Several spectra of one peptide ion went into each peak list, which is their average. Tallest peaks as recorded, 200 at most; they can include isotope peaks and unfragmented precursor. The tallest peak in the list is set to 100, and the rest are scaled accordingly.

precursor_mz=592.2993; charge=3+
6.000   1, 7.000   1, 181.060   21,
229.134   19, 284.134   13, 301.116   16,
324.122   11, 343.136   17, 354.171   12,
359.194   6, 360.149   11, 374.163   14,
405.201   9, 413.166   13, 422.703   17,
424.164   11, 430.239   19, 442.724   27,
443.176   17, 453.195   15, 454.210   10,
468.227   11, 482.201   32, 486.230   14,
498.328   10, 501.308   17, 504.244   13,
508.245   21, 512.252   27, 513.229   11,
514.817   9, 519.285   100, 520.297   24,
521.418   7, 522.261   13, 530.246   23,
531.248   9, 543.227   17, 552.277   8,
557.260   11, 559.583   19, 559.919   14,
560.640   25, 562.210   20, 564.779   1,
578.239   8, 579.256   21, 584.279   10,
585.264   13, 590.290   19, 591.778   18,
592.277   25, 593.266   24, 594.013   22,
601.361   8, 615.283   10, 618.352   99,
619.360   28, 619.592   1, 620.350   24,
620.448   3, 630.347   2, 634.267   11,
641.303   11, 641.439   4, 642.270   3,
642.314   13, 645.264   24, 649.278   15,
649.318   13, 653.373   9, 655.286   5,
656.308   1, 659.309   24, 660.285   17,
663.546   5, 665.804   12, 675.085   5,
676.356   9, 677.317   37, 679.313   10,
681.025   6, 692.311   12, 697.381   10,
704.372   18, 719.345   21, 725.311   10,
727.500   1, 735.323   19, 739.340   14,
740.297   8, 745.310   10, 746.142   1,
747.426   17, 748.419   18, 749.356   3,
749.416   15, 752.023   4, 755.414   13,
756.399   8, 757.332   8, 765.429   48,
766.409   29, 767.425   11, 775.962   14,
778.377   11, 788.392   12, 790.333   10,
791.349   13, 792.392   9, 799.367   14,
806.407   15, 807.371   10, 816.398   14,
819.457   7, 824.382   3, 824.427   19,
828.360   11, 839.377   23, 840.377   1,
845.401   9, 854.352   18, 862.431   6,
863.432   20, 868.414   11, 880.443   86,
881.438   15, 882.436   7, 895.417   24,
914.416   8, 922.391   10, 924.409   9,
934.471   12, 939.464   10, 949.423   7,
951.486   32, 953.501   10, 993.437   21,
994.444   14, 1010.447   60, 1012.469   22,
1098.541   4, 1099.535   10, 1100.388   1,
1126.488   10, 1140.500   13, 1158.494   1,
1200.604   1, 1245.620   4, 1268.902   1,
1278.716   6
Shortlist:
1) VGSQSAFFADFVAGMIK 0.99
Matched intensity: 39%
Backbone bonds with an ion: 7 of 16
Peak identities:
354.17  b4-H2O
360.15  int. GSQS
374.16  int. SQSA
430.24  y4-H2O
512.25  b6-H2O
513.23  b6-NH3
519.29  y5
520.30  y5 iso1
530.25  b6
531.25  b6 iso1
618.35  y6
619.36  y6 iso1
649.32  a7
659.31  b7-H2O
660.29  b7-NH3
677.32  b7
748.42  y7-NH3
749.42  y7-NH3 iso1
765.43  y7
807.37  b8-NH3
824.38  b8
862.43  y8-H2O
863.43  y8-NH3
880.44  y8
881.44  y8 iso1
882.44  y8 iso2
895.42  b9
934.47  y9-NH3
951.49  y9
993.44  b10-NH3
994.44  b10-NH3 iso1
1010.45  b10
1098.54  y10
1140.50  b11-NH3
1245.62  y11

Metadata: The sample was taken from Zea mays. Frag. method: CID.